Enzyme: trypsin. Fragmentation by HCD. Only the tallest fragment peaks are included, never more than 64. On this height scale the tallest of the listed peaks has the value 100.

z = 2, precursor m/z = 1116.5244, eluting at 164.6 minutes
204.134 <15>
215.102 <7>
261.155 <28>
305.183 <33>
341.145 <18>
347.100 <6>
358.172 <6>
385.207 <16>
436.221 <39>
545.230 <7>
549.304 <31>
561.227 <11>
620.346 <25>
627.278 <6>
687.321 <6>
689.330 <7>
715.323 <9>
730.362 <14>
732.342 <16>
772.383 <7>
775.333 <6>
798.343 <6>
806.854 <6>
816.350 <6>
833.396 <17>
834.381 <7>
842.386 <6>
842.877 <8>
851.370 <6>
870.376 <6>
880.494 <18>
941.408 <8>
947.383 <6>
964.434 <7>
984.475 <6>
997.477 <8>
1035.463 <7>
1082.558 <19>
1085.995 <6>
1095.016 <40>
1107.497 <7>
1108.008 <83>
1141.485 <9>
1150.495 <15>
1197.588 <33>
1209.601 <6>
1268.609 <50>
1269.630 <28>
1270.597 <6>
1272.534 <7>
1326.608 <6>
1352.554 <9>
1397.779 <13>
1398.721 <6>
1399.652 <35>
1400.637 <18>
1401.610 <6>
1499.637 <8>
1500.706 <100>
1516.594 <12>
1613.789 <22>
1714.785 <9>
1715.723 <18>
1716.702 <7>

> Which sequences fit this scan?
- (carb)-KADC(cam)TITMADSDFLALMTGK | 99%

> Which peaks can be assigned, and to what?
y2 (204.134); y3 (305.183); y4 (436.221); y5 (549.304); y6 (620.346); y8 (880.494); y10 (1082.558); y11 (1197.588); y12 (1268.609); y13 (1399.652); y14 (1500.706); y15 (1613.789); b3 (358.172); b6 (732.342); b7 (833.396); b8 (964.434); b9 (1035.463); b10 (1150.495); b12 (1352.554); b13 (1499.637); b14 2+ (806.854); b15 2+ (842.386); b3-NH3 (341.145); b7-NH3 (816.350); b8-NH3 (947.383); b14-NH3 2+ (798.343); precursor-H2O 2+ (1107.497); precursor-NH3 2+ (1108.008); internal ADC(cam) (347.100)

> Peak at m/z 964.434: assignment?
The ion at m/z 964.434 is b8, corresponding to the first 8 residues (KADCTITM), charge 1+.

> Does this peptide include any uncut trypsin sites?
1 skipped, after K1.